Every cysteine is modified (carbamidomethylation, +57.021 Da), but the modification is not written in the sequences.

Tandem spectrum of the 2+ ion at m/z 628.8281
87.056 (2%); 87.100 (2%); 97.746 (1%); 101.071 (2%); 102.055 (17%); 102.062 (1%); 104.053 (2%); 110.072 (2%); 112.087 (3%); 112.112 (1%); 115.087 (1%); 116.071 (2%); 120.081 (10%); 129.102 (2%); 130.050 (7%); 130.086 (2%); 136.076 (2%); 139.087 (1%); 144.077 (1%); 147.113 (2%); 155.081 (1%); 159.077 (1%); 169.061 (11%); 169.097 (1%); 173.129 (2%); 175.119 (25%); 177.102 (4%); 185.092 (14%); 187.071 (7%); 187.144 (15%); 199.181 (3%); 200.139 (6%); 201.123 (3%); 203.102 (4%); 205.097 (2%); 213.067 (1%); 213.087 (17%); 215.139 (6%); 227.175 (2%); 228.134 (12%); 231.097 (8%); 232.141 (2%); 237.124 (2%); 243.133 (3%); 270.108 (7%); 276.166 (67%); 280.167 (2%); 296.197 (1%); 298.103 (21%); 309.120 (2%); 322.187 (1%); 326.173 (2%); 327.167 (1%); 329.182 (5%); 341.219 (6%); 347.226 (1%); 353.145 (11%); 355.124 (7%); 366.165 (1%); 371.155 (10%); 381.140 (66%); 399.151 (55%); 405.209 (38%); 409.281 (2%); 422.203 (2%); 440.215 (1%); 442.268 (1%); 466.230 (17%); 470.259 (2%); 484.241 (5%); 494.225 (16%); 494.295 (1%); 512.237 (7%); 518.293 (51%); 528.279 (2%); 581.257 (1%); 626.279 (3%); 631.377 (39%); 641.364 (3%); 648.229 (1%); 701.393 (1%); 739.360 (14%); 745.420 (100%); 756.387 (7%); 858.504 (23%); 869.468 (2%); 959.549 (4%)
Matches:
#1 [-17.0265]-QGETLNLLETR (0.99)
Elemental formula: C53H89N15O20; Monoisotopic mass: 1255.6408 Da; Precursor mass error: +0.6 ppm; Explained intensity: 83%; Order not shown by the fragments: Q1-G2
Assigned peaks:
175.12 → y1
276.17 → y2
405.21 → y3
518.29 → y4
631.38 → y5
745.42 → y6
858.50 → y7
959.55 → y8
169.06 → b2
298.10 → b3
399.15 → b4
512.24 → b5
626.28 → b6
739.36 → b7
381.14 → b4-H2O
494.23 → b5-H2O
270.11 → a3
371.16 → a4
484.24 → a5
159.08 → int. GE-CO
187.07 → int. GE
187.14 → int. TL-CO
199.18 → int. LL-CO
200.14 → int. LN-CO
203.10 → int. ET-CO
213.09 → int. ET-H2O
215.14 → int. TL
227.18 → int. LL
228.13 → int. LN
231.10 → int. ET
243.13 → int. LE
329.18 → int. TLN
341.22 → int. LNL
442.27 → int. TLNL
470.26 → int. NLLE
87.06 → imm N
101.07 → imm Q
102.06 → imm E
112.09 → imm R-NH3

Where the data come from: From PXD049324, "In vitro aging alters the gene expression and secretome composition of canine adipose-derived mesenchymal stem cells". Origin (species): Canis lupus familiaris. Proteins were cut into peptides with trypsin. The instrument used was Q Exactive Plus.